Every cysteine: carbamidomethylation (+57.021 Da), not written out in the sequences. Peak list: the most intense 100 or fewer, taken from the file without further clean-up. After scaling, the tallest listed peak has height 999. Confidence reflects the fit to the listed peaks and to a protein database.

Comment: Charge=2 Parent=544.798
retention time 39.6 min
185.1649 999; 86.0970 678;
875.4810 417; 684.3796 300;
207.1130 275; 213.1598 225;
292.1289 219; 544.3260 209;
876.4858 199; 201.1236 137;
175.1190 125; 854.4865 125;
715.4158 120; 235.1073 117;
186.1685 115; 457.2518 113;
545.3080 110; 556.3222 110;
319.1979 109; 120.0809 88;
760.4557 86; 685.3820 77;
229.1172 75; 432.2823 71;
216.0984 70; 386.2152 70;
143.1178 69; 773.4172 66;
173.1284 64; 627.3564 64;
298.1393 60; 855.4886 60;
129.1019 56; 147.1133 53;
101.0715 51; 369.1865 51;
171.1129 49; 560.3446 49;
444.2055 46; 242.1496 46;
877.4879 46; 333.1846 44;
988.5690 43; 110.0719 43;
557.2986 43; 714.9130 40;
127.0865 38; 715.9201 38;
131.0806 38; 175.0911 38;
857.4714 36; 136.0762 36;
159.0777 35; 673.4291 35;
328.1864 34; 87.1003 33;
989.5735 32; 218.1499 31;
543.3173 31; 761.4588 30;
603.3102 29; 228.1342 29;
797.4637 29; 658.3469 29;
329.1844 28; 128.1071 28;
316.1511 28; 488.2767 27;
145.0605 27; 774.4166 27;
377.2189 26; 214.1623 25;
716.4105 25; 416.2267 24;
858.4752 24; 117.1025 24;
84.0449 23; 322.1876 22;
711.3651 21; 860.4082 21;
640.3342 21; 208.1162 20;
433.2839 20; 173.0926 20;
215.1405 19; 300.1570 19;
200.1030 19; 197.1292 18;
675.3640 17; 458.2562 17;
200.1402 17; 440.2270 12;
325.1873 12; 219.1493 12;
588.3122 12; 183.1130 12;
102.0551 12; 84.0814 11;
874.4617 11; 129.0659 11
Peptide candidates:
1) SFGLGAVAPNR 99%
Mods: none
Intensity explained: 35%
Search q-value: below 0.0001
Measured neutral mass: 1087.581 Da
Order taken from the database: S1-F2, P9-N10
Ions assigned: 86.0970 immonium L/I, 87.1003 immonium L/I iso1, 120.0809 immonium F, 175.1190 y1, 207.1130 a2, 208.1162 a2 iso1, 228.1342 internal GLG, 235.1073 b2, 242.1496 internal LGA, 292.1289 b3, 369.1865 y3-NH3, 386.2152 y3, 440.2270 y4-NH3, 457.2518 y4, 458.2562 y4 iso1, 556.3222 y5, 627.3564 y6, 684.3796 y7, 685.3820 y7 iso1, 797.4637 y8, 854.4865 y9, 855.4886 y9 iso1

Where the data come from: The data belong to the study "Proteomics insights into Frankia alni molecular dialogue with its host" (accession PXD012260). Organism: Frankia alni ACN14a. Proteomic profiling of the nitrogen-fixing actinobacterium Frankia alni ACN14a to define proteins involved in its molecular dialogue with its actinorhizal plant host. Experimental condition: strain: ACN14a. Cleavage enzyme: trypsin. Measurements were performed with Q Exactive as the instrument.